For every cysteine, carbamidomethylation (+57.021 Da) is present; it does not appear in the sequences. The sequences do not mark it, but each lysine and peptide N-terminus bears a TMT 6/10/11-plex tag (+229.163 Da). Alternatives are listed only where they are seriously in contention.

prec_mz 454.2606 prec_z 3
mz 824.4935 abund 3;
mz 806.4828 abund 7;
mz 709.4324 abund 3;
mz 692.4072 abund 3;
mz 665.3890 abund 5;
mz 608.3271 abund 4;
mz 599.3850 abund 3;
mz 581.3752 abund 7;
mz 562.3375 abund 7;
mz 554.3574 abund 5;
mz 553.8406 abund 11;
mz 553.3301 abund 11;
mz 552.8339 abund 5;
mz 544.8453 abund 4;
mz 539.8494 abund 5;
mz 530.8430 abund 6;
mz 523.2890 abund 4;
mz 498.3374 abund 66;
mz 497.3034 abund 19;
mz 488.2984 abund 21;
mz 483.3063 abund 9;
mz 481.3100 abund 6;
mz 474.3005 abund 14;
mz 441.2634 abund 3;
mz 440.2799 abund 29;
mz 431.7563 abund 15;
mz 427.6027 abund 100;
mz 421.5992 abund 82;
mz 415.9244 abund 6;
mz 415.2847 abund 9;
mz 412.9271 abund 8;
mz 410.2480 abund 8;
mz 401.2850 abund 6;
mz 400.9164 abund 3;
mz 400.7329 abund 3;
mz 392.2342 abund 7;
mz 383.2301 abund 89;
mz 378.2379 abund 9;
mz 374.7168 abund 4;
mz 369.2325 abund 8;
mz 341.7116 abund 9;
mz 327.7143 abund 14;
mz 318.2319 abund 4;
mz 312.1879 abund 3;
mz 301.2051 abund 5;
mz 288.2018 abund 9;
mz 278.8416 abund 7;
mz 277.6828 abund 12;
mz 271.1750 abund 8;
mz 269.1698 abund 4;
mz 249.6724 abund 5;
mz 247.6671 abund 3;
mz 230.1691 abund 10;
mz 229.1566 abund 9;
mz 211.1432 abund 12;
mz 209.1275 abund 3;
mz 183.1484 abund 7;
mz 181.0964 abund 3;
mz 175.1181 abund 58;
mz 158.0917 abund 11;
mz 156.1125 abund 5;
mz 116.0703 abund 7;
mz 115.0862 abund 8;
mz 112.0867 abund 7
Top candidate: ARPQT[+79.9663]PLIR (confidence 99%)
Modifications: phosphorylation on T5; Share of listed intensity explained: 61%; Bond coverage: 8 of 8; Organism: Chlamydomonas reinhardtii
Ion assignments:
112.0867 imm. R-NH3
158.0917 y1-NH3
175.1181 y1
183.1484 internal PL-CO
211.1432 internal PL
229.1566 b2^2
230.1691 tag ion
249.6724 y4^2
269.1698 b3-NH3^2
271.1750 y2-NH3
277.6828 b3^2
288.2018 y2
301.2051 b1
341.7116 b4^2
383.2301 b5-H3PO4^2
401.2850 y3
421.5992 prec-H3PO4^3
431.7563 b6-H3PO4^2
440.2799 b2-NH3
481.3100 y4-NH3
488.2984 b7-H3PO4^2
498.3374 y4
544.8453 b8-H3PO4^2
554.3574 b3
581.3752 y5-H3PO4
665.3890 b4-NH3
709.4324 y6-H3PO4
806.4828 y7-H3PO4

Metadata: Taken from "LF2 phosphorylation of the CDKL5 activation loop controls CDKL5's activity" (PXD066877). Material from Chlamydomonas reinhardtii was analysed. Conditions of this sample: method: TMT 6-plex, Q Exactive Plus. Enzymatic digestion was performed using trypsin. Fragmentation = HCD.